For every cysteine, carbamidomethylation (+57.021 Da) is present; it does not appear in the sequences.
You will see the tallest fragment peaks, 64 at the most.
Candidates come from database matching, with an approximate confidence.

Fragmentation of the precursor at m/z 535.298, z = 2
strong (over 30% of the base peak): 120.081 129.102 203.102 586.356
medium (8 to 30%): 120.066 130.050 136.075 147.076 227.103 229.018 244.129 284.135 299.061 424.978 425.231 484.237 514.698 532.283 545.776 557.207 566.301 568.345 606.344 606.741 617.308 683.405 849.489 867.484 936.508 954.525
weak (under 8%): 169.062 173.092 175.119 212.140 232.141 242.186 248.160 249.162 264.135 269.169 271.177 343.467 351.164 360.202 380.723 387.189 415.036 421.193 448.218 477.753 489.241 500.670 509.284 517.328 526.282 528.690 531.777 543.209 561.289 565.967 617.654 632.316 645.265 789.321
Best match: KVGSLTPPSSP (prob. 90%)
Mods: none
Formula: C47H80N12O16
Theoretical neutral mass: 1068.5815 Da
Matched intensity: 26%
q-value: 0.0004
Protein match: AP2-associated protein kinase 1 (AAK1, Q2M2I8)
Residues: 615-625
Observed mass: 1068.581 Da
Residues whose order the peaks leave open: K1-T6, P8-S9
Identified fragments: b6 586.356; y2 203.102; y5 484.237; int. VGS 244.129; b10 954.525; b6-H2O 568.345; b9 867.484; b10-H2O 936.508; b9-H2O 849.489; b7 683.405; y4 387.189; prec-H2O^2 526.282

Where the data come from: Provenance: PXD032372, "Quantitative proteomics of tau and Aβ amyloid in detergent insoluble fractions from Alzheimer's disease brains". Sample origin: Homo sapiens. Sample details: material: frontal cortex; clinical group: Alzheimer's disease. Proteolysis was carried out with Lys-N. MS/MS on Orbitrap Eclipse, fragmentation by HCD.